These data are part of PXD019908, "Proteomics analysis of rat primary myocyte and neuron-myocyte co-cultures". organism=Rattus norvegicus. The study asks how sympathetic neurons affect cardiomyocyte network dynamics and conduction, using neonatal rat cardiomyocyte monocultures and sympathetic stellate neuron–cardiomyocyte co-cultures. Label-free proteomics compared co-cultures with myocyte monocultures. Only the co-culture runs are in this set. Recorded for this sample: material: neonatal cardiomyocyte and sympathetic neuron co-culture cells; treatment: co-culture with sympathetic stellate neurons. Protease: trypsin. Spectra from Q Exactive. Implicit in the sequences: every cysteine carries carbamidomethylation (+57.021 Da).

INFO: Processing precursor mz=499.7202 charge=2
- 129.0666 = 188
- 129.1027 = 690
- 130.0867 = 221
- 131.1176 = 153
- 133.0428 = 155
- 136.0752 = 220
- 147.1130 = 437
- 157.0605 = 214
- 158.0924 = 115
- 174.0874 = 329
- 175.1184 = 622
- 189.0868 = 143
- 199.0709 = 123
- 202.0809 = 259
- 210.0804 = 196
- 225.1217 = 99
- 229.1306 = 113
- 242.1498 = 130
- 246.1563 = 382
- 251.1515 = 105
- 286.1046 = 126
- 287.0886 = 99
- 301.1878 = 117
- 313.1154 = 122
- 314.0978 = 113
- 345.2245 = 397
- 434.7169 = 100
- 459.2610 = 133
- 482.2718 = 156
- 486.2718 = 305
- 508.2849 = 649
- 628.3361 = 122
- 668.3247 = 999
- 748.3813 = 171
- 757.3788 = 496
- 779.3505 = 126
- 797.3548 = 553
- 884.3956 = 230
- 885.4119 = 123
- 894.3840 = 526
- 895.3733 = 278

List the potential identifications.
NSECYVAR
Confidence in the match: 99%
Alternatives: -

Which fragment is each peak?
immonium C(cam) at 133.0428; immonium Y at 136.0752; y1-NH3 at 158.0924; a2 at 174.0874; y1 at 175.1184; b2 at 202.0809; y2-NH3 at 229.1306; y2 at 246.1563; b3-H2O at 313.1154; b3-NH3 at 314.0978; y3 at 345.2245; y4 at 508.2849; y5 at 668.3247; y6-H2O at 779.3505; y6 at 797.3548; y7 at 884.3956

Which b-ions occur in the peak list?
b2.

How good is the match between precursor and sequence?
The theoretical value, m/z 499.7216, yields a relative error of -2.9 ppm.